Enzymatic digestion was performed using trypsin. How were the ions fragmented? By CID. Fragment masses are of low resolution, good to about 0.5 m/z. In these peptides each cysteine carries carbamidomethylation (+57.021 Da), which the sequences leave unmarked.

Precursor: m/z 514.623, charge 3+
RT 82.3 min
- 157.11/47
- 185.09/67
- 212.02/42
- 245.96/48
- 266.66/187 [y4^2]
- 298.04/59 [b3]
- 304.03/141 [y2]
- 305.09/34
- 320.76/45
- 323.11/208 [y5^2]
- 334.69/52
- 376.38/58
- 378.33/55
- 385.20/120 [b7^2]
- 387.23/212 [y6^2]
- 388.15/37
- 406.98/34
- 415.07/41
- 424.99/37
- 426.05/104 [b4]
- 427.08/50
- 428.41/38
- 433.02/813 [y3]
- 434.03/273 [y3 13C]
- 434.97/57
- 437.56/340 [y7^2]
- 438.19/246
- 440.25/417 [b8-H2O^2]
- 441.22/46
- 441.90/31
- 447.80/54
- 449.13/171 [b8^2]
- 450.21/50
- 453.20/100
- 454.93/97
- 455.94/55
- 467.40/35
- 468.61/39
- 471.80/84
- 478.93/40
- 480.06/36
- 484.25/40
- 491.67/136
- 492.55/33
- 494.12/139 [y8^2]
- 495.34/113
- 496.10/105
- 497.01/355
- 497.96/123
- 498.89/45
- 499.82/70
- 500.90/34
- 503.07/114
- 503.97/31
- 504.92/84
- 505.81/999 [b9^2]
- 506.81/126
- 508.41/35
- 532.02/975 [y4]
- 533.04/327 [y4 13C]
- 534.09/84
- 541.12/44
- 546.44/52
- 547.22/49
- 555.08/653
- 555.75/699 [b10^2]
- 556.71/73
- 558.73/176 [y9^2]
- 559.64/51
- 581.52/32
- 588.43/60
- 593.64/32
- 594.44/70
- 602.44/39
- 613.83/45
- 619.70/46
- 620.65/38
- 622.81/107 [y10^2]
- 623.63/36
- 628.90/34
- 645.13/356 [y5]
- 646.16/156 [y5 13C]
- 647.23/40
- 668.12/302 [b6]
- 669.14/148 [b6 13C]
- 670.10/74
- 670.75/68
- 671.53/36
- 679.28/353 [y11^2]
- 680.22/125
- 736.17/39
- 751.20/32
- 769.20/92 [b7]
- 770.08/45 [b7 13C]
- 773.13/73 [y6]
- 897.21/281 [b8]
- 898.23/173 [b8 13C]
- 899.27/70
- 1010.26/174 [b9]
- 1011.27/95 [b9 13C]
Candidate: AILQEITQLVEER - secure
Mods: none; Elemental formula: C67H116N18O23; Monoisotopic mass: 1540.8461 Da; Residues the ladder does not order: A1-I2, E12-R13